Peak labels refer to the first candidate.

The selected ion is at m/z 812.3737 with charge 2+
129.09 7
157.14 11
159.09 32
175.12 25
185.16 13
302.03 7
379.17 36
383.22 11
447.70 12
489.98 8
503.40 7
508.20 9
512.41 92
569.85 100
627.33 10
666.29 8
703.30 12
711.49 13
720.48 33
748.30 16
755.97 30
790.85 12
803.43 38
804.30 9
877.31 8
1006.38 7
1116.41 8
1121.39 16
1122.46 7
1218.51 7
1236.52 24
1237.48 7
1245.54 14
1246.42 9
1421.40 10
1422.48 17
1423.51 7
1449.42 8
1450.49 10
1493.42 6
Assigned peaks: {"y1": 175.12, "y3": 379.17, "y4": 508.20, "y6^2": 383.22, "y7^2": 447.70, "y8^2": 512.41, "y9^2": 569.85, "y10^2": 627.33, "y11^2": 720.48, "y12^2": 755.97, "b2": 185.16, "b9": 1116.41, "b10": 1245.54, "y6-NH3": 748.30, "y7-NH3": 877.31, "y8-NH3": 1006.38, "y8-H2O^2": 503.40, "y9-NH3": 1121.39, "y10-NH3": 1236.52, "y11-H2O^2": 711.49, "a2 or y1-H2O": 157.14, "p-H2O^2": 803.43, "imm. W": 159.09, "y9-NH3+i": 1122.46, "y10-NH3+i": 1237.48, "b10+i": 1246.42}
Possible sequences:
1. IAWDDEETREGFR (prob. 0.99)
Elemental formula: C70H102N20O25 | Monoisotopic mass: 1622.7325 Da | Intensity explained: 82% | Protein's organism: Xenopus laevis | Order not shown by the fragments: T8-R9, G11-F12

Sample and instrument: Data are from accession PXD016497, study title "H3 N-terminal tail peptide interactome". Organism of origin: Xenopus laevis. Conditions of this sample: material: egg extract; extract: biotinylated H3.3 N-terminal tail peptide pull-down, streptavidin beads. Digestion was done with trypsin. Tandem mass spectra were obtained on Orbitrap Fusion by means of HCD fragmentation. Expect fragment mass errors of up to 0.5 m/z.